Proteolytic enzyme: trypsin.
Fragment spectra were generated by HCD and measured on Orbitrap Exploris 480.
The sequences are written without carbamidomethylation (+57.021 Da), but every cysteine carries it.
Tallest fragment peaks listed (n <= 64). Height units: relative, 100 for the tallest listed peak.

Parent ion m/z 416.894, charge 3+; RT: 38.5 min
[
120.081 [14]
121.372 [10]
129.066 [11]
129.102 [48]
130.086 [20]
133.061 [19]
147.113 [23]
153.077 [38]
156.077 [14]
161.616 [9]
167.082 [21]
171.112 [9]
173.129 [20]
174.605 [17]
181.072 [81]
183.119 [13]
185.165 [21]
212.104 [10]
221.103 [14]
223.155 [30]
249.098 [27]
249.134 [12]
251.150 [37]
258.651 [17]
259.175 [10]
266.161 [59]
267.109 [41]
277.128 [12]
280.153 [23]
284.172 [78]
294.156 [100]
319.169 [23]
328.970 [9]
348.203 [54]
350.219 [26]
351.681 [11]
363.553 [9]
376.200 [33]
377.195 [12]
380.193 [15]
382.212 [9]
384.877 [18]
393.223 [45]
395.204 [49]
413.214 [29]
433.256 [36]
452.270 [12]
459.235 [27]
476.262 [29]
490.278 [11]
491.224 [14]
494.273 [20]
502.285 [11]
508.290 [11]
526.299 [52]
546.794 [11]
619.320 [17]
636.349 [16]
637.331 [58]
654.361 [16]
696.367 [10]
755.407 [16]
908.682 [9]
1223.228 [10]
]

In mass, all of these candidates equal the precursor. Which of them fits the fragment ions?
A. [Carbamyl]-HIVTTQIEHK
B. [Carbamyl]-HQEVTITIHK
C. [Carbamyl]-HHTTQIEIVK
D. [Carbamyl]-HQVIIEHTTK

Answer: A, [Carbamyl]-HIVTTQIEHK.

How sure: high, 90%
Marked peaks:
294.156  b2
181.072  b1
284.172  y2
266.161  a2
637.331  y5-NH3
526.299  y4
395.204  y3-H2O
129.102  y1-H2O
393.223  b3
267.109  EH internal
153.077  a1
476.262  b4-H2O
413.214  y3
249.098  EH-H2O internal
319.169  y5-NH3++
147.113  y1
130.086  y1-NH3
494.273  b4
654.361  y5
755.407  y6
636.349  y5-H2O
380.193  IEH internal
508.290  y4-H2O